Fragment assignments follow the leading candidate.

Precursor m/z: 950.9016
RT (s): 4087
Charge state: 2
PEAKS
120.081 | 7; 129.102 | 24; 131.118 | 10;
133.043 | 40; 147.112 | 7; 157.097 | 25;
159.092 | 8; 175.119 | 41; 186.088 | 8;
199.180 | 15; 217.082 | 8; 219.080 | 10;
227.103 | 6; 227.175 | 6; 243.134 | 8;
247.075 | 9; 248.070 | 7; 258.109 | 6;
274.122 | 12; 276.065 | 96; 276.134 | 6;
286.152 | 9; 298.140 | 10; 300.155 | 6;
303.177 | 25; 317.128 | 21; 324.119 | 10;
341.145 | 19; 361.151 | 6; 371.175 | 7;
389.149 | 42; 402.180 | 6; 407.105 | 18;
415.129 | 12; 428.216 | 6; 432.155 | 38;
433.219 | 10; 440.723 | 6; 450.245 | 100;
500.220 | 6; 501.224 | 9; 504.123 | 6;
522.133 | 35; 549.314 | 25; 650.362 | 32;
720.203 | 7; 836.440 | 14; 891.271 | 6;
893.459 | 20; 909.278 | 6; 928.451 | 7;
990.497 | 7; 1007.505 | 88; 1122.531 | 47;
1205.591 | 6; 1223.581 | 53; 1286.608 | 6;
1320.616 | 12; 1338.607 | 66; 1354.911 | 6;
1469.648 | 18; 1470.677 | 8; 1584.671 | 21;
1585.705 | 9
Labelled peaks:
- y1, 175.119
- y2, 303.177
- y3, 450.245
- y4, 549.314
- y5, 650.362
- y6, 836.440
- y7, 893.459
- y9, 1007.505
- y10, 1122.531
- y11, 1223.581
- y12, 1338.607
- y13, 1469.648
- y14, 1584.671
- b1, 157.097
- b2, 317.128
- b3, 432.155
- y2-NH3, 286.152
- y3-NH3, 433.219
- a1, 129.102
- internal DT, 217.082
- internal DM-CO, 219.080
- internal DM, 247.075
- internal C(cam)D-CO, 248.070
- internal C(cam)D, 276.065
- internal FQ, 276.134
- internal C(cam)DM, 407.105
- internal C(cam)DMD, 522.133
- immonium F, 120.081
- immonium C(cam), 133.043
- immonium W, 159.092
First choice: (carb)-LC(cam)DMDTDGGGWTVFQR [0.99]
PTMs: carbamylation on the N-terminus and carbamidomethylation on C2
Molecular formula: C79H117N23O28S2
Error: +0.3 ppm
Matched intensity: 75%
Measured neutral mass: 1899.789 Da
Order not fixed by the main ion series: none

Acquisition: The sample was prepared from Homo sapiens. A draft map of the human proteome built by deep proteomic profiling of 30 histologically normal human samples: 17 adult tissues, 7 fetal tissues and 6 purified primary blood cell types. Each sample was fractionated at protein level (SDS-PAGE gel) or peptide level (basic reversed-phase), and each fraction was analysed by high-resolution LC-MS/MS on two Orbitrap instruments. Experimental condition: clinical group: histologically normal; time: adult; material: monocytes; extract: basic reversed-phase peptide fractionation; method: basic reversed-phase fractionation, LTQ Orbitrap Elite; fraction: 13. The method of fragmentation was HCD.